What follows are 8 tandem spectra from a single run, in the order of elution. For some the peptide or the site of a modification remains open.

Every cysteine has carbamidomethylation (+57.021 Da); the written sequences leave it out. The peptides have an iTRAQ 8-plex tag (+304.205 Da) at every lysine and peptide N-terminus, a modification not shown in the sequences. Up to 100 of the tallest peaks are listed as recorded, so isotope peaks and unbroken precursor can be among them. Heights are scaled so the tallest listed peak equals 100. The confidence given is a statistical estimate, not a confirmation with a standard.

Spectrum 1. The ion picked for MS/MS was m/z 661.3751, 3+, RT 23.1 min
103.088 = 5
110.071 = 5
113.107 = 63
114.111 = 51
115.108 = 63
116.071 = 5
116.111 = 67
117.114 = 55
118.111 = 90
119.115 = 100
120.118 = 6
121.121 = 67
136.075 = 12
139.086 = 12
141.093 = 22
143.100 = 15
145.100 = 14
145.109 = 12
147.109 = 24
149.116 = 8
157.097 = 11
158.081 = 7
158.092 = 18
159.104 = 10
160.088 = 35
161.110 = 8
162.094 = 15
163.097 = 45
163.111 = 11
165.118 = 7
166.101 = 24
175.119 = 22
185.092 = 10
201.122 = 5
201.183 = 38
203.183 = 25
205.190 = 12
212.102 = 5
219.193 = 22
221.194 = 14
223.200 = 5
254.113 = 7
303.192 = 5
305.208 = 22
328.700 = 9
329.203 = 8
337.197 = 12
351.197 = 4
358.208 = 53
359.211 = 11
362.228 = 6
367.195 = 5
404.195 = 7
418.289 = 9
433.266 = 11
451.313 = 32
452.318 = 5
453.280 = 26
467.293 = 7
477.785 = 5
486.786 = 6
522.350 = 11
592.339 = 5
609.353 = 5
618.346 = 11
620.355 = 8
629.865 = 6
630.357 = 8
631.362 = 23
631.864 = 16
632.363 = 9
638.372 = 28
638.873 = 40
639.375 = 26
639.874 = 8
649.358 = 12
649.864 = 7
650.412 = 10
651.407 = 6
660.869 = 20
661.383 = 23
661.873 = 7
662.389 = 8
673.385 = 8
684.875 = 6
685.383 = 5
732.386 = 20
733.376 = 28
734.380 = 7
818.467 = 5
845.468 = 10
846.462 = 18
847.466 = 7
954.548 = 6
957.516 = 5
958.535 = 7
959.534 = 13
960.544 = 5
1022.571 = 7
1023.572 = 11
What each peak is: y1 +K at 451.313, y2 +A at 522.350, y4 +GA at 650.412, y8 at 1022.571, b1 +G at 362.228, b2 +A at 433.266, b4 +GQ at 618.346, b5 +N(deam) at 733.376, b6 +I at 846.462, b7 +I at 959.534, y11-H2O^2 at 673.385, whole tag at 305.208, reporter ion at 113.107, reporter ion at 114.111, reporter ion at 115.108, reporter ion at 116.111, reporter ion at 117.114, reporter ion at 118.111, reporter ion at 119.115, reporter ion at 120.118, reporter ion at 121.121, y1+i at 452.318, b5+i at 734.380, b6+i at 847.466, b7+i at 960.544, y8+i at 1023.572
Top candidate: GAGQN(deam)IIPSSTGAAK at M+1
Confidence: 50%
Observed mass: 1981.103 Da (M+1 peak)

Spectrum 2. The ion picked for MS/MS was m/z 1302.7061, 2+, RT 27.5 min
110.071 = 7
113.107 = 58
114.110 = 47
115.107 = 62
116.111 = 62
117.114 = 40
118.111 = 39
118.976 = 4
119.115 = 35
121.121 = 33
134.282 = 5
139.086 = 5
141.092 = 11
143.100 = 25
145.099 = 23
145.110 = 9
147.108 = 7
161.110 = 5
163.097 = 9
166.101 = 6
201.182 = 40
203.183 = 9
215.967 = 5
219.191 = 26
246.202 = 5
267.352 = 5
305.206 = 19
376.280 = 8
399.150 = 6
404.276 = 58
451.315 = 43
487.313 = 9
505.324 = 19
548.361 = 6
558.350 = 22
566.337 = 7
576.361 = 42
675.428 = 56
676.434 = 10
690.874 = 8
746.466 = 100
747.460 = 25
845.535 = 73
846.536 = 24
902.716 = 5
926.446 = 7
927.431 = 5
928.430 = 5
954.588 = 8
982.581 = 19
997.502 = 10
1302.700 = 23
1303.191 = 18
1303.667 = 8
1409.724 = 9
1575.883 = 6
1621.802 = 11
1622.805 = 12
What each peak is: y1 +K at 451.315, y2 +D at 566.337, y6 at 926.446, y7 +A at 997.502, y11 at 1409.724, y13 +PD at 1621.802, b1 +V at 404.276, b2 +T at 505.324, b3 +A at 576.361, b4 +V at 675.428, b5 +A at 746.466, b6 +V at 845.535, b7 +H at 982.581, b11^2 at 690.874, b2-H2O at 487.313, b3-H2O at 558.350, a1 at 376.280, a3 at 548.361, a7 at 954.588, internal-PDGE at 399.150, imm(H) at 110.071, reporter ion at 113.107, reporter ion at 114.110, reporter ion at 115.107, reporter ion at 116.111, reporter ion at 117.114, reporter ion at 118.111, reporter ion at 119.115, reporter ion at 121.121, b4+i at 676.434, b6+i at 846.536, y13+i at 1622.805
Top candidate: VTAVAVHPDGEIIASGSEDK at M+1
Confidence: 99%
Mods: only the fixed ones; Elemental formula: C99[13C]14H187N29[15N]2O38; Observed mass: 2603.398 Da (M+1 peak); Order not shown by the fragments: P8-D9, G10-E11, S15-E18

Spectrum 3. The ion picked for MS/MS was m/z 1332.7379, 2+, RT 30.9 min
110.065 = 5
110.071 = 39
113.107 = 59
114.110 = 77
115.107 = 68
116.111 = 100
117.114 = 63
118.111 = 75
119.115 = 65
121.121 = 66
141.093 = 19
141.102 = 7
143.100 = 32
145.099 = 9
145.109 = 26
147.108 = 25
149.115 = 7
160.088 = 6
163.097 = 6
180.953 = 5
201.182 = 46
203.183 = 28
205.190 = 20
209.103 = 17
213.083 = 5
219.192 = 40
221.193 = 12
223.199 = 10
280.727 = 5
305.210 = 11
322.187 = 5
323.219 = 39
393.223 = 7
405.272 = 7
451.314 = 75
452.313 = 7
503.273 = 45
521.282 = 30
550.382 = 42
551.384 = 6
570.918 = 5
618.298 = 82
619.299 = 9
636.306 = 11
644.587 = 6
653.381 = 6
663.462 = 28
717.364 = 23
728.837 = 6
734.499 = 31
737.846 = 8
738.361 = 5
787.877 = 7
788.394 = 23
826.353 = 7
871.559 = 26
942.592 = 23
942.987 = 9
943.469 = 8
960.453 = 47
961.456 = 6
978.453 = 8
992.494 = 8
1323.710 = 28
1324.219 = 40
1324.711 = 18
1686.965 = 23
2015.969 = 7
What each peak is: y1 +K at 451.314, y2 +V at 550.382, y3 +I at 663.462, y4 +A at 734.499, y5 +H at 871.559, y6 +A at 942.592, b2 +TN(deam) at 521.282, b3 +D at 636.306, b7 at 978.453, b2-H2O at 503.273, b3-H2O at 618.298, b4-H2O at 717.364, b5-H2O at 788.394, b7-H2O at 960.453, b18-H2O^2 at 992.494, precursor-H2O^2 at 1323.710, imm(H) at 110.071, whole tag at 305.210, reporter ion at 113.107, reporter ion at 114.110, reporter ion at 115.107, reporter ion at 116.111, reporter ion at 117.114, reporter ion at 118.111, reporter ion at 119.115, reporter ion at 121.121, y2+i at 551.384, b3-H2O+i at 619.299, b7-H2O+i at 961.456, precursor-H2O^2+i at 1324.219, precursor-H2O^2+2i at 1324.711
Top candidate: TN(deam)DVAGDGTTTATVLAHAIVK
Confidence: 90%
Mods: deamidation on N2; Elemental formula: C101[13C]14H194N30[15N]2O39; Observed mass: 2663.461 Da; Order not shown by the fragments: T1-N2, V4-D7, G8-L15

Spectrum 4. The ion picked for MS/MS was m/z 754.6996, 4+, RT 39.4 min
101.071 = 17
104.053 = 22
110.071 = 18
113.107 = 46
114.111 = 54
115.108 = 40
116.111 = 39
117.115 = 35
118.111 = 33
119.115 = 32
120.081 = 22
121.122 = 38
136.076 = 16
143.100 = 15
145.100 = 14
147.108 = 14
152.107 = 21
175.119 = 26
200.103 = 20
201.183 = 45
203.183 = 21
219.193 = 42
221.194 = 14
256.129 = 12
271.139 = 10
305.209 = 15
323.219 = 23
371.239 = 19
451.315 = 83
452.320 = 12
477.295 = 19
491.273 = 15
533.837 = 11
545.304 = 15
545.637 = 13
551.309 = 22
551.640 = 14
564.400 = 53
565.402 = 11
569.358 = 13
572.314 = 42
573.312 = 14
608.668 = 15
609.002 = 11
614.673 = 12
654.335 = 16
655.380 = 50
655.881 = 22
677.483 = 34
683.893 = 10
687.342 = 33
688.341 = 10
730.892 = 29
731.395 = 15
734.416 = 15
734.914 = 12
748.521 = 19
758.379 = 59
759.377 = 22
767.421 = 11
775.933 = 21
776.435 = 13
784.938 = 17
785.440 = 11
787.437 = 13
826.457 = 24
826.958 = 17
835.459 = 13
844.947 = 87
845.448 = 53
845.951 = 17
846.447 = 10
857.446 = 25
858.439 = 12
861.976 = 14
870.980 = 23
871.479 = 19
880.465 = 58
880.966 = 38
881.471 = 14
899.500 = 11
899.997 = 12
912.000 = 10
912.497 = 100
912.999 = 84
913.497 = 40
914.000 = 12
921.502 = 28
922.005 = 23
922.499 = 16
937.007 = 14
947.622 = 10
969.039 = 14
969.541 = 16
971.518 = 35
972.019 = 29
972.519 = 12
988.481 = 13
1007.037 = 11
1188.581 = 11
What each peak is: y1 +K at 451.315, y2 +I at 564.400, y3 +L at 677.483, y4 +A at 748.521, y6 +AQ at 947.622, b3^2 +TKD at 477.295, b4^2 +L at 533.837, b5^2 +A at 569.358, b7^2 +GD at 655.380, b8^2 +G at 683.893, b9^2 +T at 734.416, b10^2 +T at 784.938, b11^2 +T at 835.459, b12^2 +A at 870.980, b13^2 +T at 921.502, b10-H2O^2 at 775.933, b11-H2O^2 at 826.457, b12-H2O^2 at 861.976, b13-H2O^2 at 912.497, b14-H2O^2 at 969.039, internal-AQA at 271.139, imm(Q) at 101.071, whole tag at 305.209, reporter ion at 113.107, reporter ion at 114.111, reporter ion at 115.108, reporter ion at 116.111, reporter ion at 117.115, reporter ion at 118.111, reporter ion at 119.115, reporter ion at 121.122, y1+i at 452.320, y2+i at 565.402, b7^2+i at 655.881, b9^2+i at 734.914, b10-H2O^2+i at 776.435, b10^2+i at 785.440, b11-H2O^2+i at 826.958, b12^2+i at 871.479, b13-H2O^2+i at 912.999, b13-H2O^2+2i at 913.497, b13-H2O^2+3i at 914.000, b13^2+i at 922.005, b13^2+2i at 922.499, b14-H2O^2+i at 969.541
Top candidate: TKDLAGDGTTTATIIAQALIK at M+1
Confidence: 99%
Mods: only the fixed ones; Elemental formula: C112[13C]21H232N33[15N]3O41; Observed mass: 3014.769 Da (M+1 peak); Order not shown by the fragments: T1-D3, G6-D7, A16-Q17

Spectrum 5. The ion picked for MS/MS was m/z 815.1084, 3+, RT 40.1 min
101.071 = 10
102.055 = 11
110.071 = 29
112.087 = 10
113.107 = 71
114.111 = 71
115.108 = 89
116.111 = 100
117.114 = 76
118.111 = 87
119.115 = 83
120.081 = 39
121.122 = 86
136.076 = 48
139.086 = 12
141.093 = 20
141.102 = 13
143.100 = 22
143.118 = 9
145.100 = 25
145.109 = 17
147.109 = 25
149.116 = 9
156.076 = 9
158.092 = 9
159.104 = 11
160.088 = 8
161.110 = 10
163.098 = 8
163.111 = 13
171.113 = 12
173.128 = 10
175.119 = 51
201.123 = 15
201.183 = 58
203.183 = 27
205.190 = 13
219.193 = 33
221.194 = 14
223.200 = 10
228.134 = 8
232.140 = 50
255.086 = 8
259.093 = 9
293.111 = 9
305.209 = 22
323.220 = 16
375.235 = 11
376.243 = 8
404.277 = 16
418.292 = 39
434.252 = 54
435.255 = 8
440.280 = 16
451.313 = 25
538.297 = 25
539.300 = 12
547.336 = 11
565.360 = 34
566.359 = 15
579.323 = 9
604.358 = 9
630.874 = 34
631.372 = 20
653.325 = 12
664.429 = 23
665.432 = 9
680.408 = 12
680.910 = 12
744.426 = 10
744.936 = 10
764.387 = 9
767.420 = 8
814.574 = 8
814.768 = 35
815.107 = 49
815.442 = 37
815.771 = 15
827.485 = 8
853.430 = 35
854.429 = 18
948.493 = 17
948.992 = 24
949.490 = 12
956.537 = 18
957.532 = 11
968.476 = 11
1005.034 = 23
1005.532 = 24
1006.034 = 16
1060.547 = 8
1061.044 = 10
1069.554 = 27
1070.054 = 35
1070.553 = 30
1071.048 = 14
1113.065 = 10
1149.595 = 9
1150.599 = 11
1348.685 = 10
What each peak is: y1 +R at 175.119, y2 +G at 232.140, y7 at 853.430, y17^2 at 948.493, y18^2 +I at 1005.034, b1 +E at 434.252, b2 +I at 547.336, b3 +G at 604.358, b4 +C at 764.387, y1-NH3 at 158.092, y12-NH3 at 1348.685, precursor^3 at 814.768, imm(E) at 102.055, imm(R-NH3) at 112.087, whole tag at 305.209, reporter ion at 113.107, reporter ion at 114.111, reporter ion at 115.108, reporter ion at 116.111, reporter ion at 117.114, reporter ion at 118.111, reporter ion at 119.115, reporter ion at 121.122, b1+i at 435.255, precursor^3+i at 815.107, precursor^3+2i at 815.442, precursor^3+3i at 815.771, y7+i at 854.429, y17^2+i at 948.992, y17^2+2i at 949.490, y18^2+i at 1005.532, y18^2+2i at 1006.034
Top candidate: EIGCLTVGVVTRPFTFEGR at M+1
Confidence: 90%
Mods: only the fixed ones; Elemental formula: C102[13C]7H176N29[15N]O31S; Observed mass: 2442.303 Da (M+1 peak); Order not shown by the fragments: L5-R12, P13-E17

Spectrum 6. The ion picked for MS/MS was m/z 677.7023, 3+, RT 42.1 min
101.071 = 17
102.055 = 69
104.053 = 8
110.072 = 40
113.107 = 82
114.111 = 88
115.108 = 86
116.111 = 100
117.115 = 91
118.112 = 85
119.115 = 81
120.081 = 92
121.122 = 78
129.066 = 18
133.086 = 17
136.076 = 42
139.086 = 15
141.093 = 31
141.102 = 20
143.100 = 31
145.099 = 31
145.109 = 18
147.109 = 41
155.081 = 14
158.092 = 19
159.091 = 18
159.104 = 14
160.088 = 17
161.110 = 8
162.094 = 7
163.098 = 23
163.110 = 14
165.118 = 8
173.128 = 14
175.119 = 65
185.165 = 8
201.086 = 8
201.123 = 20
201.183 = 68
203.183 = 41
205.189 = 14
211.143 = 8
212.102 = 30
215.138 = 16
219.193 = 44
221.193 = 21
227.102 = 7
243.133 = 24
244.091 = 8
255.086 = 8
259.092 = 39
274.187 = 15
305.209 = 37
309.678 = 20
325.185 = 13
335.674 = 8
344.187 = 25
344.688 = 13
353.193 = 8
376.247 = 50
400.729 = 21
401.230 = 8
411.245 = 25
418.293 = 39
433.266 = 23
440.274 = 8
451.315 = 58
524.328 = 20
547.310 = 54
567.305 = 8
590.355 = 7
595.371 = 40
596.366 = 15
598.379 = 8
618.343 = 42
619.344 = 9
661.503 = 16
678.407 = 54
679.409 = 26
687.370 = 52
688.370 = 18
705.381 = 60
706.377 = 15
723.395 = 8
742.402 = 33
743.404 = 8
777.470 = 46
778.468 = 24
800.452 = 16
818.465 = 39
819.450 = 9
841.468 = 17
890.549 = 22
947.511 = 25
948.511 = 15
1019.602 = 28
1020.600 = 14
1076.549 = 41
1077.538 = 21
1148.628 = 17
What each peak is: y1 +R at 175.119, y2 +V at 274.187, y3 +H at 411.245, y4 +L at 524.328, y5 +A at 595.371, y6 +M(ox) at 742.402, y7 +V at 841.468, b1 +A at 376.247, b2 +G at 433.266, b3 +N at 547.310, b4 +A at 618.343, b5 +S at 705.381, b6 +L at 818.465, b7 +E at 947.511, b8 +E at 1076.549, y1-NH3 at 158.092, y6-CH4SO at 678.407, y7-CH4SO at 777.470, y8-CH4SO at 890.549, y9-CH4SO at 1019.602, b5-H2O at 687.370, b6-H2O at 800.452, a4 at 590.355, imm(E) at 102.055, imm(M) at 104.053, imm(H) at 110.072, reporter ion at 113.107, reporter ion at 114.111, reporter ion at 115.108, reporter ion at 116.111, reporter ion at 117.115, reporter ion at 118.112, reporter ion at 119.115, reporter ion at 121.122, b4+i at 619.344, y6-CH4SO+i at 679.409, b5-H2O+i at 688.370, y6+i at 743.404, y7-CH4SO+i at 778.468, b7+i at 948.511, y9-CH4SO+i at 1020.600
Top candidate: AGNASLEELVM(ox)ALHVR at M+1
Confidence: 99%
Mods: oxidation on M11; Elemental formula: C80[13C]7H148N25[15N]O27S; Observed mass: 2030.085 Da (M+1 peak); Order not shown by the fragments: none

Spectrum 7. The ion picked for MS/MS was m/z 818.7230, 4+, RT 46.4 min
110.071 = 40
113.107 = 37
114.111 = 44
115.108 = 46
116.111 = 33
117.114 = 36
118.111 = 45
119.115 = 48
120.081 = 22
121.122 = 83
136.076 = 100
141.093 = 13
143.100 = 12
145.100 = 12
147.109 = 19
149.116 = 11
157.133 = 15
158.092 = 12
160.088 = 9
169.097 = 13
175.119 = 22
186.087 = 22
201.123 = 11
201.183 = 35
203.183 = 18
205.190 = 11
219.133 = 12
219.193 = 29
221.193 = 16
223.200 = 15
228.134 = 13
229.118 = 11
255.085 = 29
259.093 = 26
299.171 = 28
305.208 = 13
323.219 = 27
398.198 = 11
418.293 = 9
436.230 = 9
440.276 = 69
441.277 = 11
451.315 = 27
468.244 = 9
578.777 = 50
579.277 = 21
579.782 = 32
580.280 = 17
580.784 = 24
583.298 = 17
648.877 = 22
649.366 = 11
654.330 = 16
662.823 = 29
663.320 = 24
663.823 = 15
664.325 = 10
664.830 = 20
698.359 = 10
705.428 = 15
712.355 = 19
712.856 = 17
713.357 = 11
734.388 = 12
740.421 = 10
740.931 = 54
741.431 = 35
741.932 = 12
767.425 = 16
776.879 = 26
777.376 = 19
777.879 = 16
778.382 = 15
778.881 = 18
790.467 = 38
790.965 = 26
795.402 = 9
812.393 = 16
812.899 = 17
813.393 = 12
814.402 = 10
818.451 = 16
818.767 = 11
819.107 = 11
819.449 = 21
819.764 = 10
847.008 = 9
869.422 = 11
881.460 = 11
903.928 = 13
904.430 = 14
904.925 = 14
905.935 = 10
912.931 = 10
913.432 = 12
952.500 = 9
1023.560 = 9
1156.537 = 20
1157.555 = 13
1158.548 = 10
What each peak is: y1 +K at 451.315, y7 at 1023.560, b6^2 at 648.877, b8^2 +IA at 740.931, b9^2 +V at 790.467, b10^2 +L at 847.008, reporter ion at 113.107, reporter ion at 114.111, reporter ion at 115.108, reporter ion at 116.111, reporter ion at 117.114, reporter ion at 118.111, reporter ion at 119.115, reporter ion at 121.122, b8^2+i at 741.431, b8^2+2i at 741.932, b9^2+i at 790.965
Top candidate: KAMLEDIAVLTGGQVISEDAGLK at M+1
Confidence: 85%
Mods: only the fixed ones; Elemental formula: C123[13C]21H248N35[15N]3O44S; Observed mass: 3270.863 Da (M+1 peak); Order not shown by the fragments: K1-D6, I7-A8, T11-I16, S17-L22

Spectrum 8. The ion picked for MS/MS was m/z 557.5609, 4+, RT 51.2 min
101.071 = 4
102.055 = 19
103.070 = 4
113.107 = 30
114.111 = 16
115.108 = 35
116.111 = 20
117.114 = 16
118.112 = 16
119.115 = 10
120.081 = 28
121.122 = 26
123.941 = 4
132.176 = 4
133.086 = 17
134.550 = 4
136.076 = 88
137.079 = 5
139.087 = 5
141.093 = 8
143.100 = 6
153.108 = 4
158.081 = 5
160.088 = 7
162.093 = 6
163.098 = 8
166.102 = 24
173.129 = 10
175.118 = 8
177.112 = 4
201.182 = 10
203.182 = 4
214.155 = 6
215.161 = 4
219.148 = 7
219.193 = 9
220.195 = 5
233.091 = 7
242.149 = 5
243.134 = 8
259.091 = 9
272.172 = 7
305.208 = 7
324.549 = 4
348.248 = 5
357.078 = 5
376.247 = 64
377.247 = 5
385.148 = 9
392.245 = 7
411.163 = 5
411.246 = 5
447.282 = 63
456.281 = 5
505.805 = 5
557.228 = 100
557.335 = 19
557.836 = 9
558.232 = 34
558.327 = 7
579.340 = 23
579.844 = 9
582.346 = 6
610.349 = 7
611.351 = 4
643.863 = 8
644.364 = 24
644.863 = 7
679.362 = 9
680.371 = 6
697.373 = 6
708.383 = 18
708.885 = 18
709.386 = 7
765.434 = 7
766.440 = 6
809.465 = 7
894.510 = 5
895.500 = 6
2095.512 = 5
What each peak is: y1 +R at 175.118, y2 +P at 272.172, y6^2 at 392.245, y7^2 +Q at 456.281, y8^2 +V at 505.805, y9^2 +F at 579.340, y10^2 +E at 643.863, y11^2 +E at 708.383, b1 +A at 376.247, b2 +A at 447.282, b3 +Y at 610.349, b4 +S at 697.373, y3-NH3 at 411.246, y7-NH3 at 894.510, b4-H2O at 679.362, a1 at 348.248, a3 at 582.346, internal-QI-CO at 214.155, internal-QI at 242.149, internal-LE at 243.134, internal-EE at 259.091, imm(Q) at 101.071, imm(E) at 102.055, imm(Y) at 136.076, reporter ion at 113.107, reporter ion at 114.111, reporter ion at 115.108, reporter ion at 116.111, reporter ion at 117.114, reporter ion at 118.112, reporter ion at 119.115, reporter ion at 121.122, imm(Y)+i at 137.079, b1+i at 377.247, y9^2+i at 579.844, b3+i at 611.351, y10^2+i at 644.364, y10^2+2i at 644.863, b4-H2O+i at 680.371, y11^2+i at 708.885, y11^2+2i at 709.386
Top candidate: AAYSLEEFVQILERPR at M+2
Confidence: 99%
Mods: only the fixed ones; Elemental formula: C94[13C]7H161N26[15N]O29; Observed mass: 2226.214 Da (M+2 peak); Order not shown by the fragments: I11-R14

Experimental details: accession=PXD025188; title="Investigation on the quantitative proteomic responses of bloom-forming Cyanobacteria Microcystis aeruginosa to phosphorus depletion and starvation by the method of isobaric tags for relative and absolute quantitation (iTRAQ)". The sample material stems from Microcystis aeruginosa. The study asks how phosphorus limitation changes the proteome of the bloom-forming cyanobacterium Microcystis aeruginosa FACHB-905 and its microcystin production. Cultures were grown for 7 days at 5.4, 0.054 or 0 mg/L phosphorus, and biological replicates were combined in one 8-plex iTRAQ experiment. The runs are the 15 SCX fractions of that single labelled mixture. Recorded for this sample: strain: FACHB-905; material: cells; medium: BG-11 with varied phosphorus; time: 7 days; mixed conditions: phosphorus 5.4 mg/L (2 replicates), 0.054 mg/L (3 replicates), 0 mg/L (3 replicates); fraction: SCX fraction 10. Protease for the digest: trypsin. Acquisition details: instrument Q Exactive HF, fragmentation HCD.